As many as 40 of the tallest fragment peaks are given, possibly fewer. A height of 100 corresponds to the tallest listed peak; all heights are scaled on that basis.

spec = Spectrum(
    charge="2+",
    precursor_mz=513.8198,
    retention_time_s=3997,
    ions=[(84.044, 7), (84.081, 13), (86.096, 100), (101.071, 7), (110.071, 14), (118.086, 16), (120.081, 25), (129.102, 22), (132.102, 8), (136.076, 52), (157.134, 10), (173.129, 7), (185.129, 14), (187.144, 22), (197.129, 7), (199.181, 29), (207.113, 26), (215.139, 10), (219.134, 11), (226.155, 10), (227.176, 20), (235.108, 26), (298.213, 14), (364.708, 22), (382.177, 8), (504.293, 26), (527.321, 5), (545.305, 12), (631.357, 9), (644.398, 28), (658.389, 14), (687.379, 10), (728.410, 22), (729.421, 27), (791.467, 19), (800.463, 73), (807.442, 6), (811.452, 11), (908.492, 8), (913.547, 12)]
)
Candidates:
* ILAALQERL - more likely than not, 75%
* LIAAVSTRVP - less likely, 20%
The fragments do not clearly separate these candidates.
Ions assigned for the first candidate: 132.102 y1 +L, 545.305 y4 +QER, 658.389 y5 +L, 729.421 y6 +A, 800.463 y7 +A, 913.547 y8 +L, 227.176 b2 +IL, 298.213 b3 +A, 199.181 a2, 84.044 imm E-H2O, 86.096 imm L/I, 101.071 imm Q

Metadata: The sample comes from Homo sapiens. Sample details: run type: fraction series; strain: SK-N-MC expressing HLA-A*02:01; material: cells; health: Ewing sarcoma; treatment: interferon gamma; dose: 100 IU/mL; time: 24 h; extract: HLA class I peptides (bb7.2 immunoprecipitation); fraction: 3. The peptides under study were measured in the absence of a protease digestion step. The instrument was Orbitrap Fusion, and the fragmentation method was HCD.